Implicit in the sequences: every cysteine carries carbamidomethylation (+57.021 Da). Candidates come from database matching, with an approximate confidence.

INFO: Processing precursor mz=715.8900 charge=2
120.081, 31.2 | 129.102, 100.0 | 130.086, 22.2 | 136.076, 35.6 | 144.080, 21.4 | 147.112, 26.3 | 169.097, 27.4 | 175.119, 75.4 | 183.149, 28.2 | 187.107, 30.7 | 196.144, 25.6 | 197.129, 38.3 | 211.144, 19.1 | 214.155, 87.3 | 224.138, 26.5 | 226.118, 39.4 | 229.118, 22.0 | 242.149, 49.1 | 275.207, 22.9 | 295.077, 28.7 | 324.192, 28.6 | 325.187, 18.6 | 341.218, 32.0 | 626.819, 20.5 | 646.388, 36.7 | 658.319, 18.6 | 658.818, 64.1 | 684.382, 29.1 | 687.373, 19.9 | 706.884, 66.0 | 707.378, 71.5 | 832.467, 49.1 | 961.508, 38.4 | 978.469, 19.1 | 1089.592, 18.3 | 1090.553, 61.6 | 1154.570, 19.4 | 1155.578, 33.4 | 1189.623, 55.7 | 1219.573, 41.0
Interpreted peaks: {"y1+": 147.112, "y2+": 275.207, "y6+": 646.388, "y7+": 832.467, "y8+": 961.508, "y9+": 1090.553, "y10+": 1189.623, "b2+": 242.149, "b3+": 341.218, "y1-H2O+": 129.102, "y1-NH3+": 130.086, "b2-H2O+": 224.138, "b3-NH3+": 324.192, "a2+": 214.155, "prec-H2O++": 706.884, "prec-NH3++": 707.378, "internal SV-H2O": 169.097, "internal SV": 187.107, "internal VE": 229.118}
Top candidate: QLVEEWANSVKK
Posterior probability: 0.90
Alternative assignments: none in contention
Elemental formula: C64H103N17O20; Calculated monoisotopic mass: 1429.7565 Da; Error: +6.2 ppm; Bonds covered: 7 of 11; Protein match: Neuroserpin (SERPINI1, Q99574); Organism: Homo sapiens; Measured neutral mass: 1429.765 Da; Residues the ladder does not order: Q1-L2, A7-V10

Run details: The sample was prepared from Homo sapiens. Sample details: material: urine; clinical group: healthy; extract: protein fraction (ultrafiltration retentate, digested); fraction: fraction 6; method: LC-MS/MS, Q Exactive. Fragmentation method: HCD.